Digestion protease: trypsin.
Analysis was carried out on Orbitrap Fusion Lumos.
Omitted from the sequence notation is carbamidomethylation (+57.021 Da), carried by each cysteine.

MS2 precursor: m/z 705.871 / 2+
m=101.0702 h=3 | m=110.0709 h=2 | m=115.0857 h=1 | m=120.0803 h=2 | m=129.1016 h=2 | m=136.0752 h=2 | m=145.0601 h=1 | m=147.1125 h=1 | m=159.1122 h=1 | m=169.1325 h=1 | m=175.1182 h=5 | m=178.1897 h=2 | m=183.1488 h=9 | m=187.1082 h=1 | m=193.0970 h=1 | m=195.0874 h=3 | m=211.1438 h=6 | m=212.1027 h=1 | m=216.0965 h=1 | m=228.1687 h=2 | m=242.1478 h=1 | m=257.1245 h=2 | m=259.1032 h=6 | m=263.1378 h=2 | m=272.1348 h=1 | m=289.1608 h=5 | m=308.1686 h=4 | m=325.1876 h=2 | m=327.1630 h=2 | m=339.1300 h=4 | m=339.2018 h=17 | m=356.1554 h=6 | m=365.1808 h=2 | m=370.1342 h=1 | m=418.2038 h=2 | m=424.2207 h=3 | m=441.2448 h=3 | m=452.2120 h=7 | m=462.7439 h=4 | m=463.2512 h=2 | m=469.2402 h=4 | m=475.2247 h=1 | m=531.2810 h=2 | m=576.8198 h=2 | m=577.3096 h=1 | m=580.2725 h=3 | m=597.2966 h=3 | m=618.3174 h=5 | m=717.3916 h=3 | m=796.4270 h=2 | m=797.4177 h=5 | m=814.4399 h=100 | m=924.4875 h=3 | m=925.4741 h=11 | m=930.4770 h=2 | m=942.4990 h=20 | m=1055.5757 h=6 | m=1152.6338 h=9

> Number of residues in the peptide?
13 amino acid residues.

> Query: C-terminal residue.
Arginine, i.e. R.

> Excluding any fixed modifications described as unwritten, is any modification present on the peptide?
Nope.

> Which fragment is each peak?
{"y1+ +R": 175.1182, "y2+ +N": 289.1608, "y3+ +E": 418.2038, "y4+ +I": 531.2810, "y5+ +S": 618.3174, "y6+ +V": 717.3916, "y7+ +P": 814.4399, "y8+ +Q": 942.4990, "y9+ +L": 1055.5757, "y10+ +P": 1152.6338, "y10++": 576.8198, "b2+ +SG": 145.0601, "b3+ +N": 259.1032, "b4+ +P": 356.1554, "b5+ +L": 469.2402, "b6+ +Q": 597.2966, "y2-NH3+": 272.1348, "y7-H2O+": 796.4270, "y7-NH3+": 797.4177, "y8-H2O+": 924.4875, "y8-NH3+": 925.4741, "y8-H2O++": 462.7439, "b4-NH3+": 339.1300, "b5-NH3+": 452.2120, "b6-NH3+": 580.2725, "a5+": 441.2448, "internal VS-CO": 159.1122, "internal PL-CO": 183.1488, "internal VS": 187.1082, "internal PL": 211.1438, "internal NP": 212.1027, "internal LQ": 242.1478, "internal NPL": 325.1876, "internal PLQ": 339.2018, "immonium Q": 101.0702}

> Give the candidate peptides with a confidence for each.
1. SGNPLQPVSIENR, 99%

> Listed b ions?
b2, b3, b4, b5 and b6.